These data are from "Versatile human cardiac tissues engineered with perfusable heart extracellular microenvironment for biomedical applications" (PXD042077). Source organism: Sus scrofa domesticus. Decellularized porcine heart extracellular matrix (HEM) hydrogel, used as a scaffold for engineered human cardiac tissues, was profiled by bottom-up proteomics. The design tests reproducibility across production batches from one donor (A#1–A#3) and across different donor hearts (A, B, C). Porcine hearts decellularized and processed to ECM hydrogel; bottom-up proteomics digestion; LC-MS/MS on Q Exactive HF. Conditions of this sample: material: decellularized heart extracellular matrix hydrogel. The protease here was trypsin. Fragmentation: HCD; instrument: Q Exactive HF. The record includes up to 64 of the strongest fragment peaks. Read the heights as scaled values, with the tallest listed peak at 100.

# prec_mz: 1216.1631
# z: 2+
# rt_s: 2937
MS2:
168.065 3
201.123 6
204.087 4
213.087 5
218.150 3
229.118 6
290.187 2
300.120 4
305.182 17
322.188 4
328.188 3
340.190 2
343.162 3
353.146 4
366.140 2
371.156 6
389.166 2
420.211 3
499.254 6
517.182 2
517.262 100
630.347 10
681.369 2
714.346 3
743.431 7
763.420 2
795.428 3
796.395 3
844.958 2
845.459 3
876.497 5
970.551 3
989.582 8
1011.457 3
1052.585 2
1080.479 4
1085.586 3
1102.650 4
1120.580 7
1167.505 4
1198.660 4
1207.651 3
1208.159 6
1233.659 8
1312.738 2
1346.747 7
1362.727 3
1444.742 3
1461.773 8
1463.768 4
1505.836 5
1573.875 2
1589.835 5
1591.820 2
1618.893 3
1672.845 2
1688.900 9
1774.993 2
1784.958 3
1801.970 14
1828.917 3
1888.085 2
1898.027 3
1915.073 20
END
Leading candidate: DIVTNNGVIH[+57.0215]LIDQVLIPDSAK
Reliability: 0.90
Molecular formula: C107H179N29O35
Explained intensity: 79%
Bonds covered: 16 of 21
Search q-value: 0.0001
Measured neutral mass: 2430.312 Da
Order taken from the database: D1-I2, T4-N6, V8-I9, A21-K22
Peak labels:
201.123 → a2
213.087 → PD internal
218.150 → y2
229.118 → b2
300.120 → PDS internal
305.182 → y3
328.188 → b3
343.162 → DQV internal
371.156 → PDSA internal
420.211 → y4
499.254 → y5-H2O
517.262 → y5
630.347 → y6
714.346 → b7
743.431 → y7
795.428 → b14++
796.395 → b8-NH3
844.958 → b15++
845.459 → b15++ isotope
970.551 → y9
1052.585 → y19++
1085.586 → y10
1120.580 → b10
1198.660 → y11
1207.651 → precursor-NH3++
1208.159 → precursor-NH3++ isotope
1233.659 → b11
1346.747 → b12
1444.742 → b13-NH3
1461.773 → b13
1505.836 → y13
1589.835 → b14
1688.900 → b15
1774.993 → y16
1784.958 → b16-NH3
1801.970 → b16
1898.027 → b17-NH3
1915.073 → b17